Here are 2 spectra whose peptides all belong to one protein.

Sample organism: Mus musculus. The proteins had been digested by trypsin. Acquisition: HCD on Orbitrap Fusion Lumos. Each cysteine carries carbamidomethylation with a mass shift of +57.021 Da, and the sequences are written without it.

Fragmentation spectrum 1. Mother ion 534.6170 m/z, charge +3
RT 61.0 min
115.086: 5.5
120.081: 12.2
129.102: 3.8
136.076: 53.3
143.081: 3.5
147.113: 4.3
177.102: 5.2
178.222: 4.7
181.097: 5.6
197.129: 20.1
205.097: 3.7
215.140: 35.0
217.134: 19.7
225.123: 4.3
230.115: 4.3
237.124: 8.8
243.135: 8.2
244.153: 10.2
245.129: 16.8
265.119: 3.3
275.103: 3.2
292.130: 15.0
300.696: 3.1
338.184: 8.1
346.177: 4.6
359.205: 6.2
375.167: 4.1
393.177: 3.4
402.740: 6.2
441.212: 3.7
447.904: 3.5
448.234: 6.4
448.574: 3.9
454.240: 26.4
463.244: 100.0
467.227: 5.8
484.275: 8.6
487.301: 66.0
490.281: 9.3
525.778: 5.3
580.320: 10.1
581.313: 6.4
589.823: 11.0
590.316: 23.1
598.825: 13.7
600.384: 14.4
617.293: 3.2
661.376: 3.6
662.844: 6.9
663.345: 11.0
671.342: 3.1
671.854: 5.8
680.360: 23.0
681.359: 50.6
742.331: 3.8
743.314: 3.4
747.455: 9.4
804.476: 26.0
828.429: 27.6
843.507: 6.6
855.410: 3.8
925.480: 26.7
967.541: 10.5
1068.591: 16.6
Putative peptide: EIYQTYGFLPSRK
Confidence in the match: 99%
Alternative assignments: none
Marked peaks:
120.081 imm F
129.102 y1-H2O+
136.076 imm Y
147.113 y1+
177.102 internal GF-CO
205.097 internal GF
215.140 a2+
225.123 b2-H2O+
230.115 internal QT
237.124 internal TY-CO
243.135 b2+
244.153 y4++
265.119 internal TY
292.130 internal YQ
300.696 y5++
375.167 internal YQT-H2O
393.177 internal YQT
402.740 y7++
484.275 y8++
487.301 y4+
589.823 y10-H2O++
590.316 y10-NH3++
598.825 y10++
600.384 y5+
617.293 b5-H2O+
671.854 y11-NH3++
680.360 y11++
747.455 y6+
804.476 y7+
967.541 y8+
1068.591 y9+

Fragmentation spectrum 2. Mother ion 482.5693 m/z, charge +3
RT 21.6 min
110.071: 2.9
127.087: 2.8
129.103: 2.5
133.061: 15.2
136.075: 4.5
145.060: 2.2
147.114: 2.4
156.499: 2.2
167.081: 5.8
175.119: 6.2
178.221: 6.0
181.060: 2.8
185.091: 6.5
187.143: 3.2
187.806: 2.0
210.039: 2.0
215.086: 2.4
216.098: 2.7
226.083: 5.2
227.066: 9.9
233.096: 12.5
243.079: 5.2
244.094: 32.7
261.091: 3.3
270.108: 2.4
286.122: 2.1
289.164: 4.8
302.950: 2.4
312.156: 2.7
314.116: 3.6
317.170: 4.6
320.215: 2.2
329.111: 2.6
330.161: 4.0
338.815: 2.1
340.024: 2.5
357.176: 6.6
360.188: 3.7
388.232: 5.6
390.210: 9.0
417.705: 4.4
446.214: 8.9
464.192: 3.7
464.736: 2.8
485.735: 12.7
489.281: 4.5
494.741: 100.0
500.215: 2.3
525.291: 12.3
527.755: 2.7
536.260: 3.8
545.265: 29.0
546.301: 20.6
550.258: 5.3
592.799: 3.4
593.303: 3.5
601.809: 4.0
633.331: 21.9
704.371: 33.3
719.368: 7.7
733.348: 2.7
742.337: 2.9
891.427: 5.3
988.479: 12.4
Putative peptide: DQLTPGDGHHVNR
Confidence in the match: 99%
Alternative assignments: none
Marked peaks:
110.071 imm H
175.119 y1+
216.098 a2+
226.083 b2-H2O+
227.066 b2-NH3+
244.094 b2+
270.108 internal PGD
289.164 y2+
357.176 b3+
360.188 y6++
388.232 y3+
417.705 y7++
446.214 y8++
464.192 internal PGDGH
485.735 y9-H2O++
494.741 y9++
525.291 y4+
536.260 y10-H2O++
545.265 y10++
592.799 y11-H2O++
593.303 y11-NH3++
601.809 y11++
719.368 y6+
891.427 y8+
988.479 y9+

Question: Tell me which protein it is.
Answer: Heat shock 70 kDa protein 13 (Hspa13, Q8BM72).

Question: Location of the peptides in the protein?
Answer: EIYQTYGFLPSRK (270-282), DQLTPGDGHHVNR (331-343).

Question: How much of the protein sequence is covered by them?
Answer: Of the 471 residues in the protein, the peptides cover 26, or 6%.